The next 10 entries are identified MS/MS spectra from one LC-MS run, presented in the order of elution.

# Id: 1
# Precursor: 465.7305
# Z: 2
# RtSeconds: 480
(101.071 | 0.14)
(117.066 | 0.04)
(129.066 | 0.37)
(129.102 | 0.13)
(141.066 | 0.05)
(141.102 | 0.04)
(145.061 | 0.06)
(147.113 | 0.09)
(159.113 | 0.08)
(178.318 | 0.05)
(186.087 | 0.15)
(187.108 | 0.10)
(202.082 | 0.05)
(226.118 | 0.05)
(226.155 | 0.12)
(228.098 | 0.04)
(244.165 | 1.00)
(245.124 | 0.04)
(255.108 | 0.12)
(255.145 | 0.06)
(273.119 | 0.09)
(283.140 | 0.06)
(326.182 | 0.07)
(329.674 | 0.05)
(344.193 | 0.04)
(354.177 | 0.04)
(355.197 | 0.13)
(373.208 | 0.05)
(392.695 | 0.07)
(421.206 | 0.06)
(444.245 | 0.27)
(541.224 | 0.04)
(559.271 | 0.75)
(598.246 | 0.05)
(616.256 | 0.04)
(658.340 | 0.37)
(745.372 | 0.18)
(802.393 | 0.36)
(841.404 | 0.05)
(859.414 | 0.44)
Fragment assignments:
* 101.071 = a2
* 117.066 = int(GS-CO)
* 129.066 = b2
* 129.102 = y1-H2O
* 145.061 = int(GS)
* 147.113 = y1
* 159.113 = int(SV-CO)
* 186.087 = b3
* 187.108 = int(SV)
* 202.082 = int(GGS)
* 226.155 = y2-H2O
* 244.165 = y2
* 245.124 = a4
* 255.108 = b4-H2O
* 273.119 = b4
* 329.674 = y6^2
* 354.177 = b5-H2O
* 355.197 = y3-H2O
* 373.208 = y3
* 392.695 = y8-H2O^2
* 421.206 = y9-H2O^2
* 444.245 = y4
* 559.271 = y5
* 658.340 = y6
* 745.372 = y7
* 802.393 = y8
* 841.404 = y9-H2O
* 859.414 = y9
Peptide: AGGSVDAEPK
Probability correct: 99%
Alternatives: none close
PTMs: none; Precursor mass error: +1.1 ppm; Share of listed intensity explained: 90%; Bond coverage: 9 of 9

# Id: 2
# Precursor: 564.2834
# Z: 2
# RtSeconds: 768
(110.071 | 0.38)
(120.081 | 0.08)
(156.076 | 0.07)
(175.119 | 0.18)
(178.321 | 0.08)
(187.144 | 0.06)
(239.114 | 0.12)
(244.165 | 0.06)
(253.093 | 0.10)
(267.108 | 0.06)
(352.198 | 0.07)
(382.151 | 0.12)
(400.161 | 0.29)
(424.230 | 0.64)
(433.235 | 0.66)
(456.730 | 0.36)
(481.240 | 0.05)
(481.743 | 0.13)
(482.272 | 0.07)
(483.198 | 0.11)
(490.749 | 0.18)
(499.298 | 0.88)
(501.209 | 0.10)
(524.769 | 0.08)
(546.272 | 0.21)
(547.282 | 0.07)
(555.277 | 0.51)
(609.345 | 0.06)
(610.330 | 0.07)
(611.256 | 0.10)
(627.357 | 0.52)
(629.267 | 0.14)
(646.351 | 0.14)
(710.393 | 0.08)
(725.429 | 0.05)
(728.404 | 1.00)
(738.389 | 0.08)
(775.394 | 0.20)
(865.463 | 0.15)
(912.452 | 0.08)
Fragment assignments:
* 110.071 = Imm-H
* 120.081 = Imm-F
* 175.119 = y1
* 239.114 = int(HT)
* 253.093 = int(DH)
* 382.151 = b3-H2O
* 400.161 = b3
* 424.230 = y7-H2O^2
* 433.235 = y7^2
* 481.743 = y8-H2O^2
* 482.272 = y4-NH3
* 483.198 = b4-H2O
* 490.749 = y8^2
* 499.298 = y4
* 501.209 = b4
* 555.277 = precursor-H2O^2
* 610.330 = y5-NH3
* 611.256 = b5-H2O
* 627.357 = y5
* 629.267 = b5
* 710.393 = y6-H2O
* 728.404 = y6
* 865.463 = y7
Peptide: FDHTQPQVR
Probability correct: 99%
Alternatives: none close
PTMs: none; Precursor mass error: +0.3 ppm; Share of listed intensity explained: 79%; Bond coverage: 6 of 8

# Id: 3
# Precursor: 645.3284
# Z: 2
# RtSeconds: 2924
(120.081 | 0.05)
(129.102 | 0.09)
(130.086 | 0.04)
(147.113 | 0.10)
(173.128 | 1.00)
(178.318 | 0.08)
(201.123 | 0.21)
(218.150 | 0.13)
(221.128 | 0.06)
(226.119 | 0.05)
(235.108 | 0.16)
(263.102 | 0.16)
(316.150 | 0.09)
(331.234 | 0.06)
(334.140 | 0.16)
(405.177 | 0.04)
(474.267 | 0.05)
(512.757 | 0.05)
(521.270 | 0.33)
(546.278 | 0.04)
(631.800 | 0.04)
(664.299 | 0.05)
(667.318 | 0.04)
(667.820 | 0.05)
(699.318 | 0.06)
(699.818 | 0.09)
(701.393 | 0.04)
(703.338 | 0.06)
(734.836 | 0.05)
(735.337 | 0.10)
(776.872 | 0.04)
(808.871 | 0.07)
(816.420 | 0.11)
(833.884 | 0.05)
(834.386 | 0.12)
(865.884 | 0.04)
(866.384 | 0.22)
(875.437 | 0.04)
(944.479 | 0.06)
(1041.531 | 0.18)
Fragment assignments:
* 120.081 = Imm-F
* 221.128 = a2
* 474.267 = y4
* 512.757 = y9-NH3^2
* 521.270 = y9^2
* 701.393 = y6
* 816.420 = y7
* 944.479 = y8
* 1041.531 = y9
Peptide: FTPQDQVGIER
Probability correct: 99%
Alternatives: none close
PTMs: none; Precursor mass error: +0.8 ppm; Share of listed intensity explained: 21%; Bond coverage: 5 of 10

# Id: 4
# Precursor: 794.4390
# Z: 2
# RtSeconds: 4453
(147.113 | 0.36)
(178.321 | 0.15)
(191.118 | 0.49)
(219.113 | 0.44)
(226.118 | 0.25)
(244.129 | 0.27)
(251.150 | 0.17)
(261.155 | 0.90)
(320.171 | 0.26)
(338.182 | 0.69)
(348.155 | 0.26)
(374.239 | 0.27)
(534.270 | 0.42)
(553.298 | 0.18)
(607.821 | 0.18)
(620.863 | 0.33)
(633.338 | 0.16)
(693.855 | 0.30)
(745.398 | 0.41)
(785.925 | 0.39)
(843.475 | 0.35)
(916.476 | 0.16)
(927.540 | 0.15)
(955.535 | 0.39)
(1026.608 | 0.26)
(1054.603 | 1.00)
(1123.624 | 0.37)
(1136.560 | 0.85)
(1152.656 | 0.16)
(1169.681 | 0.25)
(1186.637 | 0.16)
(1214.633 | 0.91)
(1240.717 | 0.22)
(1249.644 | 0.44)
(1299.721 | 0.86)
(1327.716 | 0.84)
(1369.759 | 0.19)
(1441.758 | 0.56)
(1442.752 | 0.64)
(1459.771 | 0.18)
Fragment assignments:
* 147.113 = y1
* 191.118 = a2
* 219.113 = b2
* 244.129 = y2-NH3
* 261.155 = y2
* 348.155 = b3
* 374.239 = y3
* 534.270 = y4
* 607.821 = b11^2
* 620.863 = y11^2
* 633.338 = y5
* 745.398 = b7
* 785.925 = precursor-NH3^2
* 843.475 = y7
* 927.540 = a9
* 955.535 = b9
* 1026.608 = a10
* 1054.603 = b10
* 1152.656 = y10-NH3
* 1169.681 = y10
* 1186.637 = a11
* 1214.633 = b11
* 1240.717 = y11
* 1299.721 = a12
* 1327.716 = b12
* 1369.759 = y12
* 1441.758 = b13
* 1442.752 = b13 isotope
Peptide: AFEAGLRPIVC[Carbamidomethyl]INK
Probability correct: 99%
Alternatives: none close
PTMs: carbamidomethylation on C11; Precursor mass error: +2.0 ppm; Share of listed intensity explained: 75%; Bond coverage: 9 of 13

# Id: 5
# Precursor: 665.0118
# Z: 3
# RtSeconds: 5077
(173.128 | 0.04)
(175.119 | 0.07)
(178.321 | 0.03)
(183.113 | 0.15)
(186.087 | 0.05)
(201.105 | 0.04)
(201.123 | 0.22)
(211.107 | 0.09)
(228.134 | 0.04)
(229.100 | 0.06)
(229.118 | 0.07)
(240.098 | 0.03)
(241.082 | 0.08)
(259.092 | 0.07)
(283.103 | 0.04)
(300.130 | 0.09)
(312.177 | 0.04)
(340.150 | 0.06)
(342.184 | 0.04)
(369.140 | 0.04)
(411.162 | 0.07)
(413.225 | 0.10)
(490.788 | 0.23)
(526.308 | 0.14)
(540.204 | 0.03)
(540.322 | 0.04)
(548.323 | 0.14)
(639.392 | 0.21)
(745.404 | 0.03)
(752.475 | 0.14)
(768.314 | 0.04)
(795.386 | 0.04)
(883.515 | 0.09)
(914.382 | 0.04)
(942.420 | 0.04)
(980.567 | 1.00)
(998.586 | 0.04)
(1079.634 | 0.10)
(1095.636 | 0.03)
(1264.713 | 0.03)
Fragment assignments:
* 175.119 = y1
* 186.087 = int(GQ)
* 201.105 = int(PM-CO)
* 201.123 = a2
* 211.107 = b2-H2O
* 228.134 = int(QV)
* 229.100 = int(PM)
* 229.118 = b2
* 241.082 = int(EE-H2O)
* 259.092 = int(EE)
* 300.130 = int(QNG)
* 312.177 = y2
* 340.150 = b3-H2O
* 342.184 = int(PMI)
* 413.225 = y3
* 490.788 = y8^2
* 526.308 = y4
* 540.322 = y9^2
* 639.392 = y5
* 745.404 = y13-NH3^2
* 752.475 = y6
* 768.314 = b7-H2O
* 883.515 = y7
* 914.382 = b8
* 980.567 = y8
* 1079.634 = y9
* 1264.713 = y11
Peptide: EVEEQNGQVPMILLTHR
Probability correct: 99%
Alternatives: none close
PTMs: none; Precursor mass error: +1.9 ppm; Share of listed intensity explained: 81%; Bond coverage: 11 of 16

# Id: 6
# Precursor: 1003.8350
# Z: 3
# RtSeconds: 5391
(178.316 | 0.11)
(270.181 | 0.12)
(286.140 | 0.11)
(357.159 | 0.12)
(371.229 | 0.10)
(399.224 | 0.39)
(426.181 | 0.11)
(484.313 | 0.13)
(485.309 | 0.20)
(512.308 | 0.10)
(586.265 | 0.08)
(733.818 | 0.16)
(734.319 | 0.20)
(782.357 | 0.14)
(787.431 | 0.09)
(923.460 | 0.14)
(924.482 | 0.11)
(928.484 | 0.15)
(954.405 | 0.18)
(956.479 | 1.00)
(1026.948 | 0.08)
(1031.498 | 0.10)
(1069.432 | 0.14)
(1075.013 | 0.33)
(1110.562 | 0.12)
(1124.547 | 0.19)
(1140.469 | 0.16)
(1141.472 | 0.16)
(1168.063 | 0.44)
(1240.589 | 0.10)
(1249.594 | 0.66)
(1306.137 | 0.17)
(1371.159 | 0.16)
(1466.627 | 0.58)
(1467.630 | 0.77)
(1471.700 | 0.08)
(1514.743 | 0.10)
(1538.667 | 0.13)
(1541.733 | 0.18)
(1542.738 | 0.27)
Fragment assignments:
* 270.181 = b3
* 286.140 = int(GVE)
* 371.229 = y4-NH3
* 399.224 = b4
* 484.313 = a5
* 485.309 = y5
* 512.308 = b5
* 787.431 = y8
* 923.460 = y17^2
* 924.482 = y9
* 1031.498 = y19^2
* 1075.013 = y20^2
* 1110.562 = y10
* 1124.547 = y21^2
* 1168.063 = y22^2
* 1240.589 = y23-H2O^2
* 1249.594 = y23^2
* 1306.137 = y24^2
Peptide: LGVEIYSVSTDTHFAHAAWHNTSPAIGK
Probability correct: 90%
Alternatives: none close
PTMs: none; Precursor mass error: +1.7 ppm; Share of listed intensity explained: 41%; Bond coverage: 12 of 27
Looks chimeric with: TGQLDRDAVPGMASAAPTQADGDWNSYGR [z=3] - y6 782.357, y8 954.405, b9 956.479, y9 1069.432, y10 1140.469, y13 1466.627, b16 1541.733

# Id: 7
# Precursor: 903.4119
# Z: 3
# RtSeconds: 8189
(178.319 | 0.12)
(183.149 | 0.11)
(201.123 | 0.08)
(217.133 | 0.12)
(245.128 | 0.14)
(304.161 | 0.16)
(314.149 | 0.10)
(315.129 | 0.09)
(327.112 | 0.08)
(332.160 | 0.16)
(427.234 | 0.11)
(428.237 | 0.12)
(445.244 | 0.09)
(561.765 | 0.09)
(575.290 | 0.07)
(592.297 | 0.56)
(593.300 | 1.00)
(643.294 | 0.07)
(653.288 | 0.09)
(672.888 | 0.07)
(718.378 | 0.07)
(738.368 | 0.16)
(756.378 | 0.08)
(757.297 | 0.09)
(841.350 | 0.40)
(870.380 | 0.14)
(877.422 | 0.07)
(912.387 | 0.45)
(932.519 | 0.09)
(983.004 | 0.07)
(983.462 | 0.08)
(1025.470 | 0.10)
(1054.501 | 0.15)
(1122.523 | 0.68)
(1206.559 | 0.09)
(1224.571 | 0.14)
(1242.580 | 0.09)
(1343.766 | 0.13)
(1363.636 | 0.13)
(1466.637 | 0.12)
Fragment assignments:
* 304.161 = y2
* 561.765 = y10^2
* 653.288 = y5
* 757.297 = b6
* 841.350 = y7
* 870.380 = b7
* 912.387 = y8
* 983.462 = b8
* 1025.470 = y9
* 1054.501 = b9
* 1122.523 = y10
* 1224.571 = b11-H2O
* 1242.580 = b11
* 1466.637 = y13
Peptide: MPEDFHILASTPSC[Carbamidomethyl]PIAGMFSDER
Probability correct: 90%
Alternatives: none close
PTMs: carbamidomethylation on C14; Precursor mass error: +2.1 ppm; Share of listed intensity explained: 41%; Bond coverage: 11 of 23

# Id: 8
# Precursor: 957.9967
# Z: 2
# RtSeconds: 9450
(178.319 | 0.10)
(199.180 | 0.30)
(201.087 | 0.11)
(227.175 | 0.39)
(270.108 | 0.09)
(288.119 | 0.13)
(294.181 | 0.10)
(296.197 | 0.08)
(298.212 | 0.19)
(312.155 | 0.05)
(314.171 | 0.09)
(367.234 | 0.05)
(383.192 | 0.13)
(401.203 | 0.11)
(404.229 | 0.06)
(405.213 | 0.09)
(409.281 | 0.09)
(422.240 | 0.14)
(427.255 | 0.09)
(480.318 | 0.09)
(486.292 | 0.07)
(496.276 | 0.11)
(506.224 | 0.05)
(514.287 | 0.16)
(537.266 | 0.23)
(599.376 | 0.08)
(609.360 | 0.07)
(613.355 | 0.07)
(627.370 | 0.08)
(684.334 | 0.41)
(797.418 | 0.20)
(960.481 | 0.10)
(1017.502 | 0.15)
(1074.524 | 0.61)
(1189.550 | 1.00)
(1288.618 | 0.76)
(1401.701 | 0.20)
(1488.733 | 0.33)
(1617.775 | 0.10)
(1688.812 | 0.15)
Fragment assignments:
* 199.180 = a2
* 201.087 = int(AE)
* 227.175 = b2
* 270.108 = int(AES-H2O)
* 288.119 = int(AES)
* 294.181 = y2
* 298.212 = b3
* 314.171 = int(LAE)
* 401.203 = int(LAES)
* 404.229 = y3-H2O
* 405.213 = y3-NH3
* 422.240 = y3
* 427.255 = b4
* 486.292 = a5
* 496.276 = b5-H2O
* 514.287 = b5
* 537.266 = y4
* 599.376 = a6
* 609.360 = b6-H2O
* 627.370 = b6
* 684.334 = y5
* 797.418 = y6
* 960.481 = y7
* 1017.502 = y8
* 1074.524 = y9
* 1189.550 = y10
* 1288.618 = y11
* 1401.701 = y12
* 1488.733 = y13
* 1617.775 = y14
* 1688.812 = y15
Peptide: LLAESLVDGGYIFDQFK
Probability correct: 99%
Alternatives: none close
PTMs: none; Precursor mass error: +0.7 ppm; Share of listed intensity explained: 90%; Bond coverage: 14 of 16

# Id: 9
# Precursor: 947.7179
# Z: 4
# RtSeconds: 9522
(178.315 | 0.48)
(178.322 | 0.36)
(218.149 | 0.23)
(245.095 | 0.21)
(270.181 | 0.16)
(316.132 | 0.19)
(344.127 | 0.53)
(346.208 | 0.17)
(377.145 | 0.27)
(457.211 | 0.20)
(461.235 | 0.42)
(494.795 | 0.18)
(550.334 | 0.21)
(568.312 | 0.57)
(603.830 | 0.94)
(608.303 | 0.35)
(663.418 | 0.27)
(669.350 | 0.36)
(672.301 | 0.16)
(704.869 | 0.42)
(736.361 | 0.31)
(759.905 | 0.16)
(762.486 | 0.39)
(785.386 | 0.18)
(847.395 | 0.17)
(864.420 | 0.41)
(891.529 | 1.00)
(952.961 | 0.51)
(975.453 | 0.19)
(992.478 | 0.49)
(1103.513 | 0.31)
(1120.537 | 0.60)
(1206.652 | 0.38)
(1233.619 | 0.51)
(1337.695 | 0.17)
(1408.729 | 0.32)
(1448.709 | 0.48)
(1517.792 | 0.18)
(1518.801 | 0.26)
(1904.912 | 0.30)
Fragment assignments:
* 218.149 = y2
* 245.095 = int(PM[Oxidation])
* 316.132 = int(PM[Oxidation]A)
* 344.127 = int(PMD)
* 346.208 = y3
* 377.145 = int(FGGD)
* 457.211 = int(PMDL)
* 461.235 = y4
* 494.795 = b9^2
* 550.334 = b5
* 568.312 = b10^2
* 603.830 = b11^2
* 608.303 = y5
* 663.418 = b6
* 669.350 = b12^2
* 672.301 = int(PMDLSQ)
* 704.869 = b13^2
* 736.361 = y6
* 762.486 = b7
* 847.395 = y7-NH3
* 864.420 = y7
* 891.529 = b8
* 952.961 = y16^2
* 975.453 = y8-NH3
* 992.478 = y8
* 1103.513 = y9-NH3
* 1120.537 = y9
* 1206.652 = b11
* 1233.619 = y10
* 1337.695 = b12
* 1408.729 = b13
* 1448.709 = y12
* 1904.912 = y16
Peptide: LSLVHIVEPM[Oxidation]AMAFGGDVPMDLSQLQQQQFDQAK
Probability correct: 99%
Alternatives: none close
PTMs: oxidation on M10; Precursor mass error: +0.1 ppm; Share of listed intensity explained: 87%; Bond coverage: 20 of 33

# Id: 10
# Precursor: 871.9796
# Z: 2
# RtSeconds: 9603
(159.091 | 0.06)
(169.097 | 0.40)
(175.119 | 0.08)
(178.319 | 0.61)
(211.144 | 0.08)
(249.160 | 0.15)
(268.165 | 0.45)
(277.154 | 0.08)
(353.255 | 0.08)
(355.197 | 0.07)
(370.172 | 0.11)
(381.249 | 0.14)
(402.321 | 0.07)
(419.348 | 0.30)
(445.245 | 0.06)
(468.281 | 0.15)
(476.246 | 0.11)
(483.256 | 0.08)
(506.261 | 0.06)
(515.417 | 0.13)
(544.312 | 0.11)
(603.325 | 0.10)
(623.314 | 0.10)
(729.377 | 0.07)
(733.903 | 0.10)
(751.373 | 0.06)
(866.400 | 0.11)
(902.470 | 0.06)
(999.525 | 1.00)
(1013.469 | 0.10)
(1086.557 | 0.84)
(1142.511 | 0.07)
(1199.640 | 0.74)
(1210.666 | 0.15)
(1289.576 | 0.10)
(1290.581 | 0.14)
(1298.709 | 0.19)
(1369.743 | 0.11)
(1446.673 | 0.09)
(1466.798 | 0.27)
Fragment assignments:
* 159.091 = Imm-W
* 169.097 = int(PA)
* 175.119 = y1
* 211.144 = int(LP)
* 249.160 = a2
* 268.165 = int(PAV)
* 277.154 = b2
* 381.249 = int(LPAV)
* 445.245 = b4
* 468.281 = int(PAVLS)
* 544.312 = b5
* 603.325 = y4
* 733.903 = y13^2
* 902.470 = y7
* 999.525 = y8
* 1086.557 = y9
* 1199.640 = y10
* 1298.709 = y11
* 1369.743 = y12
* 1466.798 = y13
Peptide: YLPAVLSPALDEWLR
Probability correct: 99%
Alternatives: none close
PTMs: none; Precursor mass error: +2.5 ppm; Share of listed intensity explained: 67%; Bond coverage: 9 of 14
Looks chimeric with: ASQTILWNGPVGVFEFDQFGNGTK [z=3] - y5 476.246, y6 623.314, y7 751.373, y8 866.400, y9 1013.469, y10 1142.511, y11 1289.576

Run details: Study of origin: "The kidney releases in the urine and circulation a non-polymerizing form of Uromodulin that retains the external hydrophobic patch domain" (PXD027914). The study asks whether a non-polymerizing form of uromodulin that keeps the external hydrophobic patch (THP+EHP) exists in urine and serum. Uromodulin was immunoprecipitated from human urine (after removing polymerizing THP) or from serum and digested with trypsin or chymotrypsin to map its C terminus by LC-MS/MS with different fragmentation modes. Sample details: organism: Homo sapiens; method: Orbitrap Fusion Lumos, trypsin digest, EThcD. Digestion of the proteins employed trypsin. Spectra were acquired by HCD fragmentation.